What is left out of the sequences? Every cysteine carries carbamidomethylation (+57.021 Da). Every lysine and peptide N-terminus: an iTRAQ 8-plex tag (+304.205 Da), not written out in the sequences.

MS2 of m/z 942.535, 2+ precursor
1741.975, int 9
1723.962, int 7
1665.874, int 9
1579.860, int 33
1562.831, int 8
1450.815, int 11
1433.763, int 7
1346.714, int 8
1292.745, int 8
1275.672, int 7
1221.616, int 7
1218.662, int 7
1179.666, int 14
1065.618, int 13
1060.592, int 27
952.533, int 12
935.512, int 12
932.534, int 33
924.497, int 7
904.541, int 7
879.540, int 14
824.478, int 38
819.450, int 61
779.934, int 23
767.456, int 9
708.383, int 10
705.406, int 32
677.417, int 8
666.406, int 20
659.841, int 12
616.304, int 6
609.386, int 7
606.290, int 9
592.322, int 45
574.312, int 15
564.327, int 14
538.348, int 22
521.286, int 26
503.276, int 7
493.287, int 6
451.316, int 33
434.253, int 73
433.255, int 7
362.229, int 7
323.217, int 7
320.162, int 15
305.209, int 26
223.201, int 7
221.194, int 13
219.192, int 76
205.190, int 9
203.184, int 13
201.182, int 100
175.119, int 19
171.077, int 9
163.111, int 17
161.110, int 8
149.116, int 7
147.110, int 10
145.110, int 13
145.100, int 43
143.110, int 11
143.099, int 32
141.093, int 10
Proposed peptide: ESALNLQGTGASK
Conf.: secure
Alternative assignments: none
Mods: only the fixed ones | Formula: C66[13C]14H138N22[15N]2O27 | Monoisotopic mass: 1883.0574 Da | Intensity explained: 50% | From protein: Putative monocarboxylate transporter 3 isoform X2 (C7M84_007332, A0A423TCF5) | Protein's organism: Penaeus vannamei | Precursor neutral mass: 1883.055 Da | Residues the ladder does not order: none
Fragment matches: y1 451.316, y2 538.348, y3 609.386, y4 666.406, y5 767.456, y6 824.478, y7 952.533, y8 1065.618, y9 1179.666, y10 1292.745, y12 1450.815, b1 434.253, b2 521.286, b3 592.322, b4 705.406, b5 819.450, b6 932.534, b7 1060.592, b9 1218.662, b10 1275.672, b11 1346.714, b12 1433.763, y7-NH3 935.512, b2-H2O 503.276, b3-H2O 574.312, a2 493.287, a3 564.327, a6 904.541, whole tag 305.209

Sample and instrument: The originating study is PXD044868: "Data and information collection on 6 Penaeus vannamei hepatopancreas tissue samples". Species sampled: Penaeus vannamei. Sample conditions: material: hepatopancreas; treatment: white spot syndrome virus infection; time: 12 h post infection. Enzyme: trypsin. Mass spectrometer: Q Exactive HF.